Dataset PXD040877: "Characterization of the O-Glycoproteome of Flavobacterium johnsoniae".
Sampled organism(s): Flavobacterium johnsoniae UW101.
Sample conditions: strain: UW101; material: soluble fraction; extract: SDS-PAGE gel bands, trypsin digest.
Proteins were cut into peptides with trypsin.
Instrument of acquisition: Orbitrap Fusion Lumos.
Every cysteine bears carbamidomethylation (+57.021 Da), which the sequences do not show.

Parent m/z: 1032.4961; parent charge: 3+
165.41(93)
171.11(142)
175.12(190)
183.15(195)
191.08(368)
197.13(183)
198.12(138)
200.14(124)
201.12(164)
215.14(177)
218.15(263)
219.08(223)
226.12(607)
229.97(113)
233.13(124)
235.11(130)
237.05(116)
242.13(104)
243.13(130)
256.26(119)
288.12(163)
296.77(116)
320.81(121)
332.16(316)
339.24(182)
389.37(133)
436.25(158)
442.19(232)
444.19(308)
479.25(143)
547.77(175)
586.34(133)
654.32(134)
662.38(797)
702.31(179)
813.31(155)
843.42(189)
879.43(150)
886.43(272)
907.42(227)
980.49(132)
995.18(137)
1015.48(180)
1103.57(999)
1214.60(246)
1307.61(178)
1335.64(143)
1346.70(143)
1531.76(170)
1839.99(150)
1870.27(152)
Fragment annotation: 191.08 is a2, 200.14 is y2-H2O, 201.12 is y2-NH3, 218.15 is y2, 219.08 is b2, 288.12 is internal-TGE, 332.16 is internal-PYA, 339.24 is internal-PLK, 436.25 is internal-PQPL, 442.19 is internal-EPTN, 444.19 is b4, 662.38 is y6, 702.31 is internal-PTNEPY, 1103.57 is y10, 1214.60 is y11-H2O, 1531.76 is y14
ID: M(ox)APQPLKEEYM(ox)LTGELEPTNEPYAIAK
Chance of being right: 0.90
Modified residues: oxidation on M1 and oxidation on M11
Elemental formula: C137H215N31O46S2
Intensity explained: 46%
Bond coverage: 6 of 26
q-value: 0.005
From protein: GDP-L-fucose synthase (fcl, A5FN44)
Position in protein: 115-141
Organism: Flavobacterium johnsoniae
Precursor neutral mass: 3094.466 Da
Order not shown by the fragments: M1-A2, P3-Q4, P5-T13, G14-E17, P18-E21, P22-I25, A26-K27